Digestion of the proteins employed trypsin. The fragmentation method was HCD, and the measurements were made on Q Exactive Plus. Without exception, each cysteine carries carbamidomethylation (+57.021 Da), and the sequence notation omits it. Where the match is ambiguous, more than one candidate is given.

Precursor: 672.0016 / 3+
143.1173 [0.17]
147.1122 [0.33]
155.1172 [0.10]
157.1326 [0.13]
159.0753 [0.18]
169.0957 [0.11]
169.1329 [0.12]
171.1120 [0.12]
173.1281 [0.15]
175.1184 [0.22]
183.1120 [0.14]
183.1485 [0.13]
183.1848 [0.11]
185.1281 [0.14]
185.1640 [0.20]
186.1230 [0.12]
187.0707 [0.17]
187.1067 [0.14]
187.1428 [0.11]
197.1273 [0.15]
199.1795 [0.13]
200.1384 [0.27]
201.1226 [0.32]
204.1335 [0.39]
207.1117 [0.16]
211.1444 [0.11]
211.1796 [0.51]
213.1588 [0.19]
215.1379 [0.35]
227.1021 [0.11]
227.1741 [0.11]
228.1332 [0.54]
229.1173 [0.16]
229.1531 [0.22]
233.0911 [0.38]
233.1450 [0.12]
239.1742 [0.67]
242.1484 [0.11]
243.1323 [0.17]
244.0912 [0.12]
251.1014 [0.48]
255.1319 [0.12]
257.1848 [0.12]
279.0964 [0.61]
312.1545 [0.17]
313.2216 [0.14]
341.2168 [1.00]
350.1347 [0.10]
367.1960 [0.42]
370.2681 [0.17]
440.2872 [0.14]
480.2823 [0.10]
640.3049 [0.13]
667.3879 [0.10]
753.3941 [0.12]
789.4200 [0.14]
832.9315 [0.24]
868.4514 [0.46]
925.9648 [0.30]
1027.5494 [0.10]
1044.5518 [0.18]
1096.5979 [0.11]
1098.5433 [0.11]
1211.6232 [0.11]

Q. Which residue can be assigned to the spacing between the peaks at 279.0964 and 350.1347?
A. A residue mass of 71.0371, that of alanine (A), matches the observed gap of 71.0383.

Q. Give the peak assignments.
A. y1 at 147.1122; y2-H2O at 186.1230; y2-NH3 at 187.1067; y2 at 204.1335; a2 at 251.1014; b2 at 279.0964; b3 at 350.1347; y3 at 367.1960; y4 at 480.2823; y5 at 640.3049; y11++ at 667.3879; y6 at 753.3941; y13++ at 789.4200; y14++ at 832.9315; y15++ at 868.4514; y16++ at 925.9648

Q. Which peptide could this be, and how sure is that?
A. YDASN(+0.98)ELRPTILCIYGK (fairly high, 95%)

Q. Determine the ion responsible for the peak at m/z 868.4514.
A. At m/z 868.4514: y15++, corresponding to the last 15 residues (ASNELRPTILCIYGK), charge 2+.

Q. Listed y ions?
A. y1, y2, y3, y4, y5, y6, y11, y13, y14, y15 and y16.